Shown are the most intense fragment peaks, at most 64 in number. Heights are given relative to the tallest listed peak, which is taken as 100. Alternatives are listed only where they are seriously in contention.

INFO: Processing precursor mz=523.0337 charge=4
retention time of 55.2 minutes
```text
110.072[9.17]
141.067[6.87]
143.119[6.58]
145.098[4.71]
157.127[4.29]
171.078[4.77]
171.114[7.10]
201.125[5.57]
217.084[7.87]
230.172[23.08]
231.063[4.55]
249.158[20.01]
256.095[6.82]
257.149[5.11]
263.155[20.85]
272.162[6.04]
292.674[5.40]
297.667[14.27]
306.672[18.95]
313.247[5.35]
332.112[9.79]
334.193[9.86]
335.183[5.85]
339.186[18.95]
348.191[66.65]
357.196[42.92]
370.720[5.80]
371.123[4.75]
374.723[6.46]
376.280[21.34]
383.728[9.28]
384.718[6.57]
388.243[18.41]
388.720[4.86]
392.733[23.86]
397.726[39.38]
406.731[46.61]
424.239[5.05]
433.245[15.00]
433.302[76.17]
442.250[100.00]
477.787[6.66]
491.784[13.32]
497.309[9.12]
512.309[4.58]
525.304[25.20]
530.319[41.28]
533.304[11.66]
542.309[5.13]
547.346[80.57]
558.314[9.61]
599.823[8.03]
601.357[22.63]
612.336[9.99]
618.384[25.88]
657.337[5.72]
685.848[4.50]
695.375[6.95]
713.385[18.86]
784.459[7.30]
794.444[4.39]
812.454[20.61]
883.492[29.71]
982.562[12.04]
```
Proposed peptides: {"(+229.16)-TGHSTVAVTDDGTANGK(+229.16)": "99%"}
Elemental formula: C81[13C]8H147N23[15N]2O32
Calculated monoisotopic mass: 2088.0853 Da
Mass error: +9.7 ppm
Intensity explained: 83%
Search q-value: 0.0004
Taxon: Desulfitobacterium hafniense
Measured neutral mass: 2088.106 Da
Residues whose order the peaks leave open: T1-G2
Labelled peaks:
```text
110.072[9.17] <imm(H)>
141.067[6.87] <unknown>
143.119[6.58] <int VA-CO>
145.098[4.71] <unknown>
157.127[4.29] <unknown>
171.078[4.77] <unknown>
171.114[7.10] <int VA>
201.125[5.57] <int TV>
217.084[7.87] <int TD>
230.172[23.08] <intact tag>
231.063[4.55] <int DD>
249.158[20.01] <unknown>
256.095[6.82] <unknown>
257.149[5.11] <unknown>
263.155[20.85] <b3++>
272.162[6.04] <int TVA>
292.674[5.40] <unknown>
297.667[14.27] <b4-H2O++>
306.672[18.95] <b4++>
313.247[5.35] <unknown>
332.112[9.79] <int TDD>
334.193[9.86] <unknown>
335.183[5.85] <unknown>
339.186[18.95] <unknown>
348.191[66.65] <b5-H2O++>
357.196[42.92] <b5++>
370.720[5.80] <unknown>
371.123[4.75] <unknown>
374.723[6.46] <unknown>
376.280[21.34] <y1+>
383.728[9.28] <unknown>
384.718[6.57] <unknown>
388.243[18.41] <b2+>
388.720[4.86] <unknown>
392.733[23.86] <unknown>
397.726[39.38] <b6-H2O++>
406.731[46.61] <b6++>
424.239[5.05] <unknown>
433.245[15.00] <b7-H2O++>
433.302[76.17] <y2+>
442.250[100.00] <b7++>
477.787[6.66] <unknown>
491.784[13.32] <b8++>
497.309[9.12] <a3+>
512.309[4.58] <unknown>
525.304[25.20] <b3+>
530.319[41.28] <y3-NH3+>
533.304[11.66] <b9-H2O++>
542.309[5.13] <b9++>
547.346[80.57] <y3+>
558.314[9.61] <unknown>
599.823[8.03] <b10++>
601.357[22.63] <y4-NH3+>
612.336[9.99] <b4+>
618.384[25.88] <y4+>
657.337[5.72] <b11++>
685.848[4.50] <b12++>
695.375[6.95] <b5-H2O+>
713.385[18.86] <b5+>
784.459[7.30] <a6+>
794.444[4.39] <b6-H2O+>
812.454[20.61] <b6+>
883.492[29.71] <b7+>
982.562[12.04] <b8+>
```

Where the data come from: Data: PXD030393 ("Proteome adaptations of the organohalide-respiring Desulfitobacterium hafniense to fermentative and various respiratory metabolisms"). organism=Desulfitobacterium hafniense DCB-2. Recorded for this sample: strain: DCB-2; material: cells; extract: OFF-Gel peptide fraction; fraction: 04. Proteins were digested with trypsin. These are HCD spectra acquired on Orbitrap Fusion Lumos.